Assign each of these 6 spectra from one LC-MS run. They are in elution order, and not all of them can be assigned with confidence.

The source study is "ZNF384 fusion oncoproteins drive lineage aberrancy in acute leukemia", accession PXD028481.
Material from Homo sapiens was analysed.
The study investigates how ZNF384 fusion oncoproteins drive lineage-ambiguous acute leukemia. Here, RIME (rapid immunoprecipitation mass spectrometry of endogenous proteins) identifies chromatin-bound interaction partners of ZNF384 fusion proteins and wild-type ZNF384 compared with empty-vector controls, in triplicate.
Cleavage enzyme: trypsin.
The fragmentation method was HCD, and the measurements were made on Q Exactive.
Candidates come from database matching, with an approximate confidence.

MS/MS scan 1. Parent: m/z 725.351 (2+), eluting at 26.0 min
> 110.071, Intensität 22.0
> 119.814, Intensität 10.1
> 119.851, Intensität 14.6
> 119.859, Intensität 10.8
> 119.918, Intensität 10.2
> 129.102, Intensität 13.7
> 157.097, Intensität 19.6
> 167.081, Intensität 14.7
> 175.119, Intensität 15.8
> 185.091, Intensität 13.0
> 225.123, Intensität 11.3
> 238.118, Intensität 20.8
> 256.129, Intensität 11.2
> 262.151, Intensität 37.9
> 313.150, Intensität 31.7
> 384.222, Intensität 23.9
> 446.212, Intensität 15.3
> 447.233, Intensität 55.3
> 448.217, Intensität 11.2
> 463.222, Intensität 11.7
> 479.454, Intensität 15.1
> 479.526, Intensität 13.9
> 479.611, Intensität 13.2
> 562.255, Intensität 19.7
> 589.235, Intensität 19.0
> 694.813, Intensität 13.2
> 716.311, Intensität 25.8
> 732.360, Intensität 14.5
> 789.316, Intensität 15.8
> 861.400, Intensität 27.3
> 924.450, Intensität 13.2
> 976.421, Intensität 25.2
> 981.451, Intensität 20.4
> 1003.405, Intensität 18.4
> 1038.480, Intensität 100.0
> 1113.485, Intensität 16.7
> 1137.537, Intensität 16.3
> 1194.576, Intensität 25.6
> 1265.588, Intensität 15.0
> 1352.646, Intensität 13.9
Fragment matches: y(1)+ at 175.119; y(2)+ at 262.151; y(5)+ at 463.222; y(10)+ at 924.450; y(11)+ at 981.451; y(12)+ at 1038.480; y(13)+ at 1137.537; y(14)+ at 1194.576; y(15)+ at 1265.588; y(16)+ at 1352.646; b(2)+ at 185.091; b(3)+ at 256.129; b(4)+ at 313.150; y(8)-H2O+ at 732.360; b(2)-H2O+ at 167.081; b(3)-H2O+ at 238.118; a(2)+ at 157.097
Candidate: PSAGVGGSSSSLGSGSR - almost certain, 99%
Explained intensity: 48%
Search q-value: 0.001
Organism: Homo sapiens
Observed mass: 1448.687 Da
Residues the ladder does not order: S8-L12, G13-G15

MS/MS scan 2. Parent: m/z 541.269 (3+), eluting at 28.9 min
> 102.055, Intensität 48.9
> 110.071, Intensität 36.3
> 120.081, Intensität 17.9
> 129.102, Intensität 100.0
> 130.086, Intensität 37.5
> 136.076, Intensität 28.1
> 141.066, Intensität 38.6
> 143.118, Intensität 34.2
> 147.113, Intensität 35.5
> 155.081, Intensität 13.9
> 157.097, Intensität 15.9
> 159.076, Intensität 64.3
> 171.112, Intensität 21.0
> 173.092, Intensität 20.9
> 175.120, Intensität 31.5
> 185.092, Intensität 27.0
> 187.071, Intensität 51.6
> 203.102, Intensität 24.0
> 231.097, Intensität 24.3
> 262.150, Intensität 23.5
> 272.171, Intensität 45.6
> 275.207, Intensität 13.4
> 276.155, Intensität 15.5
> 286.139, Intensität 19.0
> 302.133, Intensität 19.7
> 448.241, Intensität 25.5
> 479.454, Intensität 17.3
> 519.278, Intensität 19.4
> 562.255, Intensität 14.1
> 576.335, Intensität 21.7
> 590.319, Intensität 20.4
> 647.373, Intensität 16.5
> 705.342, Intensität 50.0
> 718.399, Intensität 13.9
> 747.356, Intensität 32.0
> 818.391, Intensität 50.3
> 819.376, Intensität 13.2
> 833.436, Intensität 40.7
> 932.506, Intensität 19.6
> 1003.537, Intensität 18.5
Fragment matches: y(1)+ at 147.113; y(2)+ at 276.155; y(4)+ at 448.241; y(5)+ at 519.278; y(6)+ at 590.319; y(7)+ at 705.342; b(7)+ at 747.356; b(8)+ at 818.391; y(1)-H2O+ at 129.102; y(1)-NH3+ at 130.086; int(AVD) at 286.139; int(TEA) at 302.133; imm. E at 102.055
Candidate: KGETTTEAVDAATAEK - almost certain, 99%
Explained intensity: 40%
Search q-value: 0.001
Organism: Streptococcus sp.
Observed mass: 1620.785 Da
Residues the ladder does not order: K1-E7, T13-A14

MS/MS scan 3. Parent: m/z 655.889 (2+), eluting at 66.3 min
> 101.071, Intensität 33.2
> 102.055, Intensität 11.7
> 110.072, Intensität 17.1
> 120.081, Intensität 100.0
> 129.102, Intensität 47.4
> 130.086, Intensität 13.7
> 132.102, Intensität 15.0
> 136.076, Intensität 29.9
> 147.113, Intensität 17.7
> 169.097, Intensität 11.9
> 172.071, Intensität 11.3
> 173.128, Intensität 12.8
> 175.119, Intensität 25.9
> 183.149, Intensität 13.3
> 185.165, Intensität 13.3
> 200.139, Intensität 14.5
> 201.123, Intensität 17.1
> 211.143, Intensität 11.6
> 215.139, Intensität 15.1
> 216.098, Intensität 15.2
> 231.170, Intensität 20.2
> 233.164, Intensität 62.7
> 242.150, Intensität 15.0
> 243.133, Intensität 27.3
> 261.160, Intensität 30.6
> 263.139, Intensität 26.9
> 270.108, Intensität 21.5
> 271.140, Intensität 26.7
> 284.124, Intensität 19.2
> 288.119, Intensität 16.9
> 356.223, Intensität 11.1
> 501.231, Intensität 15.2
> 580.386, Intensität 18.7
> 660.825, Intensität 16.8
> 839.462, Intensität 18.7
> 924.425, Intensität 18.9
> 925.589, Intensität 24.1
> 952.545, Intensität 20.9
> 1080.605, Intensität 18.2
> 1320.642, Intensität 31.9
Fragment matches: y(1)+ at 132.102; y(2)+ at 231.170; b(5)+ at 501.231; b(8)+ at 839.462; b(9)+ at 952.545; b(10)+ at 1080.605; imm. Q at 101.071
Candidate: GDTNIKPILQVI - highly likely, 85%; alternatively something else - less likely, 15%
Explained intensity: 16%
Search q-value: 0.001
Organism: Homo sapiens
Observed mass: 1309.763 Da
Residues the ladder does not order: G1-I5, K6-I8

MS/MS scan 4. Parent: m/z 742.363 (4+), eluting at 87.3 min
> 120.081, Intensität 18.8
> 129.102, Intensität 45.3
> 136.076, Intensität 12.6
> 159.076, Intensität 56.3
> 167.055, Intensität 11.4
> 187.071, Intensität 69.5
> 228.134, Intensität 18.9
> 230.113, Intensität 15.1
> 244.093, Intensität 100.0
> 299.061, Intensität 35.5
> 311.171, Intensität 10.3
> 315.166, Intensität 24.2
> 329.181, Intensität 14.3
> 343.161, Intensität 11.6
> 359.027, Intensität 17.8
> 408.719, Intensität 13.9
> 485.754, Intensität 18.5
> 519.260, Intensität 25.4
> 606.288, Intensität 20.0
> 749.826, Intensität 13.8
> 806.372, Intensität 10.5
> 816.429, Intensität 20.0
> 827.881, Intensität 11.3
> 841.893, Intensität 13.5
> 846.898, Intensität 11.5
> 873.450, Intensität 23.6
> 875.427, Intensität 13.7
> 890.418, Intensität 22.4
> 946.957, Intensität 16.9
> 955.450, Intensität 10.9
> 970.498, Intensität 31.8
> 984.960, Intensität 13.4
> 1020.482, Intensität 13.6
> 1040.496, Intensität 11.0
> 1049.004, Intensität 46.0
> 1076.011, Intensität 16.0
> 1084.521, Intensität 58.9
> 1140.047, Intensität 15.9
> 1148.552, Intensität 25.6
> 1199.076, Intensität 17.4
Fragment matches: y(5)+ at 519.260; y(6)+ at 606.288; y(8)+ at 816.429; y(8)++ at 408.719; y(9)+ at 873.450; y(10)+ at 970.498; y(10)++ at 485.754; y(17)++ at 846.898; y(18)++ at 890.418; y(19)++ at 946.957; y(21)++ at 1049.004; y(22)++ at 1084.521; y(23)++ at 1148.552; y(24)++ at 1199.076; b(2)+ at 187.071; b(3)+ at 244.093; b(4)+ at 343.161; y(1)-H2O+ at 129.102; y(22)-NH3++ at 1076.011; y(23)-NH3++ at 1140.047; a(2)+ at 159.076; a(4)+ at 315.166; int(LN) at 228.134; int(TQ) at 230.113; int(GGLT) at 329.181; imm. F at 120.081
Candidate: DAGVGGLTQAGFLSGELALNSPGPLSPSGMK plus a calcium ion in place of two protons (+37.947 Da), site not determined - highly likely, 90%
Organism: Homo sapiens
Observed mass: 2965.423 Da

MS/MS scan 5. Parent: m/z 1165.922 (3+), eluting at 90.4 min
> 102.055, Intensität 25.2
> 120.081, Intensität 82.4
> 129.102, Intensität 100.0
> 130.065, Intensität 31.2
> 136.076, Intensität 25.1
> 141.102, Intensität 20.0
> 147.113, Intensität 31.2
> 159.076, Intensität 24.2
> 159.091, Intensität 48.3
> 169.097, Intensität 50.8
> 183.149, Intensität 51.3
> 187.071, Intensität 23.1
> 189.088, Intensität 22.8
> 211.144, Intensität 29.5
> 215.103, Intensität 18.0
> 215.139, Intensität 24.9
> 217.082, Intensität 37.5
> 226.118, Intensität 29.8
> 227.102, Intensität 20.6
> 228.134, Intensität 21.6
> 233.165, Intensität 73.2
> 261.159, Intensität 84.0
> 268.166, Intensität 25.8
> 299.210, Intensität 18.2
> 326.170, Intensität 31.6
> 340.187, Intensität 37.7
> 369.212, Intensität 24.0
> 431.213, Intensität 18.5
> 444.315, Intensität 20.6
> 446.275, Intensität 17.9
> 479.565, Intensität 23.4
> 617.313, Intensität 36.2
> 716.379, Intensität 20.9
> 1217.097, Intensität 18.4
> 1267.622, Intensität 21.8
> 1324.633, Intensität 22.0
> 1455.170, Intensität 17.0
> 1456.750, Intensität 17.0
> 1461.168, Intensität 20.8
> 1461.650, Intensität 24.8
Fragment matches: y(1)+ at 147.113; y(4)+ at 444.315; y(22)++ at 1217.097; y(23)++ at 1267.622; y(24)++ at 1324.633; y(26)++ at 1455.170; b(2)+ at 261.159; y(1)-H2O+ at 129.102; a(2)+ at 233.165; int(GGL) at 228.134; int(GPI) at 268.166; imm. E at 102.055; imm. F at 120.081
Candidate: LFVGGLNFNTDEQ[Deamidated]ALEDHFSSFGPISEVVVVK - less likely, 35%; alternatively LFVGGLNFN[Deamidated]TDEQALEDHFSSFGPISEVVVVK - less likely, 5%; alternatively something else - about even, 60%
The site of the modification is ambiguous.
Observed mass: 3494.744 Da

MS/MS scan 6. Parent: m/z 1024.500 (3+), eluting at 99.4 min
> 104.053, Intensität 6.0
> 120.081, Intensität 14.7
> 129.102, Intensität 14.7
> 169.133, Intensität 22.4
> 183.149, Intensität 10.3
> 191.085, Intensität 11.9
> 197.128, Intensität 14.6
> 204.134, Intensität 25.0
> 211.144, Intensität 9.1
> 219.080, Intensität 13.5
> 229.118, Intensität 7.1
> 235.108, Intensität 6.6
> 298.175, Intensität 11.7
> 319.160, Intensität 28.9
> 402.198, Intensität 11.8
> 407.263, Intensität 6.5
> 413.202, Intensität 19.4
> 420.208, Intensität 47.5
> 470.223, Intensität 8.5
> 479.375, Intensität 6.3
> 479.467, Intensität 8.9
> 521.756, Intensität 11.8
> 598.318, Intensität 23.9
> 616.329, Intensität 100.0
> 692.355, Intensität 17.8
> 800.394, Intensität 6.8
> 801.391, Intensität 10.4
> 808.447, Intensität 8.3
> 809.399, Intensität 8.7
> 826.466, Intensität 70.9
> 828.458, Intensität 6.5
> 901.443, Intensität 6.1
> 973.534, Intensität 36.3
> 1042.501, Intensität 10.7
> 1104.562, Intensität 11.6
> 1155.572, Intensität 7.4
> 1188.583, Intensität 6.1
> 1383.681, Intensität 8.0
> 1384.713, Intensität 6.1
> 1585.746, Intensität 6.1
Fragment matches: y(2)+ at 204.134; y(3)+ at 319.160; y(4)+ at 420.208; y(6)+ at 616.329; y(8)+ at 826.466; y(9)+ at 973.534; b(8)+ at 800.394; y(1)-H2O+ at 129.102; y(4)-H2O+ at 402.198; y(6)-H2O+ at 598.318; y(8)-H2O+ at 808.447; b(17)-H2O++ at 901.443; int(PV-CO) at 169.133; int(PL-CO) at 183.149; int(PV) at 197.128; int(PL) at 211.144; int(DL) at 229.118; int(FS) at 235.108; int(PVT) at 298.175; int(PLPV) at 407.263; int(PVTN[Deamidated]) at 413.202; int(PVGTD) at 470.223; imm. M at 104.053; imm. F at 120.081; b(8)+ iso1 at 801.391
Candidate: MAPVGTDKELSDLLDFSM[Oxidation]MFPLPVTN[Deamidated]GK selected as M+1 - about even, 50%; alternatively something else - about even, 50%
Observed mass: 3070.478 Da (M+1 peak)